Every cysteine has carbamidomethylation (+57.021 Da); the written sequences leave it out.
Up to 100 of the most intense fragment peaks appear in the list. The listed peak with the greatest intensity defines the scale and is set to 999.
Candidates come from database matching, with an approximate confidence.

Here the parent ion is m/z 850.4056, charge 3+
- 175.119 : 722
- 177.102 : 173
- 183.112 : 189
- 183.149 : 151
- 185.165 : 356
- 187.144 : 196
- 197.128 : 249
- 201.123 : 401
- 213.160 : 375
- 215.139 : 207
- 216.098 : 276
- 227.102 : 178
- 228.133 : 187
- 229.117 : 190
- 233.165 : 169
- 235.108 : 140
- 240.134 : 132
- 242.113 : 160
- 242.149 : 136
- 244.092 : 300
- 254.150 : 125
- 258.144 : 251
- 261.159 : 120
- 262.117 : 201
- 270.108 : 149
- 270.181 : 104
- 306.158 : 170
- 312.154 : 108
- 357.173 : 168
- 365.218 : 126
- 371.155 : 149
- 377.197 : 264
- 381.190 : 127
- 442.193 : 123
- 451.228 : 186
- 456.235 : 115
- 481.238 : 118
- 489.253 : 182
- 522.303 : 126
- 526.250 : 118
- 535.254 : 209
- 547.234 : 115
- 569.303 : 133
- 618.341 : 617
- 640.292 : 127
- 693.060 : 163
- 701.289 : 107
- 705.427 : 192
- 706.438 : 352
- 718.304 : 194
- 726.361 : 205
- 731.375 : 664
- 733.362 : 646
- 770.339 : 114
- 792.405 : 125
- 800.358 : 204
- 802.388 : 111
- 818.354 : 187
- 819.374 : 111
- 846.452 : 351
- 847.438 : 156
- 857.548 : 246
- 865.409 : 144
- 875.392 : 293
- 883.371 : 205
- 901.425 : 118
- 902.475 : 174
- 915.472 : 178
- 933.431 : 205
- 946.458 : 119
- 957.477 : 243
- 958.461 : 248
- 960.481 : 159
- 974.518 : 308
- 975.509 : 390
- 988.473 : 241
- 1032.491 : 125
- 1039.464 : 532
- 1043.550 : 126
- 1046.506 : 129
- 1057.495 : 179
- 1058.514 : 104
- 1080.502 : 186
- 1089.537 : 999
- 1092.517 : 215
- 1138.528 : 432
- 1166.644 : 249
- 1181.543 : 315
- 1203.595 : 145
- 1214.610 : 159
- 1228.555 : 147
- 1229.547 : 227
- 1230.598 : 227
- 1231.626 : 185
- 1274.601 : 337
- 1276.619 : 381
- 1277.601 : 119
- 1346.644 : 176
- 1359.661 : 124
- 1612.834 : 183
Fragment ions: {"175.119": "y1", "240.134": "internal TVG-H2O", "258.144": "internal TVG", "270.181": "internal VGL", "306.158": "y2", "377.197": "y3", "618.341": "y5", "701.289": "b6-H2O", "733.362": "y6", "800.358": "b7-H2O", "818.354": "b7", "846.452": "y7", "875.392": "b8", "957.477": "y8-NH3", "960.481": "a9", "974.518": "y8", "988.473": "b9", "1057.495": "b10-H2O", "1089.537": "y9", "1274.601": "b12", "1346.644": "y11"}
Candidate sequences:
1. YTEHSTVGLSQAWDQLDQLAMR, probability 99%
Modifications: none
Matched intensity: 30%
Backbone bonds with an ion: 13 of 21
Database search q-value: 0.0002
Source protein: Spectrin alpha chain (A0A5K4F8H0)
Observed mass: 2548.195 Da

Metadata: In terms of species, the sample is from Schistosoma mansoni. Recorded for this sample: material: male posterior third (back end); time: adult, 45 days after mouse infection; sex: male. The protein sample was treated with trypsin for digestion.